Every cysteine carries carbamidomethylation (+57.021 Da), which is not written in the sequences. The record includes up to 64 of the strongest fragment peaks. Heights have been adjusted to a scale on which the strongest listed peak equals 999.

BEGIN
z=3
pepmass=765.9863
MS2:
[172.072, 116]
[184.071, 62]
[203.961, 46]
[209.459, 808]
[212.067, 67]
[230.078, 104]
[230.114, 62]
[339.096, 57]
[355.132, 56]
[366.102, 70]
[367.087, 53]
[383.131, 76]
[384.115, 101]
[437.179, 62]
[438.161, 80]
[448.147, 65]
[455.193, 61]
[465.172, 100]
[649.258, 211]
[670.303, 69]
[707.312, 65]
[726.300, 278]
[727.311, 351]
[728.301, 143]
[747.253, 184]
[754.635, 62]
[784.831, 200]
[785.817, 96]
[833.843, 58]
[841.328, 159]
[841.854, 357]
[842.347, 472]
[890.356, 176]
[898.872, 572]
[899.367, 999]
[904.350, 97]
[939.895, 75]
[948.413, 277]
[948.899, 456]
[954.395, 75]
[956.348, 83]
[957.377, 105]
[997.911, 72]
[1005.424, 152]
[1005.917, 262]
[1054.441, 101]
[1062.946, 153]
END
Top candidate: GNNNVN(+0.98)NDNNRIDDNCNYR, probability 35%; or GNNNVNN(+0.98)DNNRIDDNCNYR, probability 30%; or GNNN(+0.98)VNNDNNRIDDNCNYR, probability 20%; or GNN(+0.98)NVNNDNNRIDDNCNYR, probability 15%
Labelled peaks, taking the likeliest candidate:
b2	172.072
internal-N(+0.98)N	230.078
b4-NH3	383.131
y10++	670.303
y5	726.300
y11++	727.311
b7	728.301
y12++	784.831
b15-H2O++	833.843
y6	841.328
y13++	841.854
y13++ isotope	842.347
y14-H2O++	890.356
y14++	899.367
y15-H2O++	939.895
y15++	948.899
y7	956.348
b9	957.377
y16++	1005.917
y17-NH3++	1054.441
y17++	1062.946

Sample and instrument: The sample was taken from Plasmodium berghei anka. The study seeks kinetochore and spindle assembly checkpoint proteins in apicomplexan parasites, which lack most canonical kinetochore components. Tagged candidate proteins in Plasmodium berghei were immunoprecipitated and their interacting partners identified by LC-MS/MS, leading to nine new apicomplexan kinetochore proteins. Instrument of acquisition: Q Exactive HF.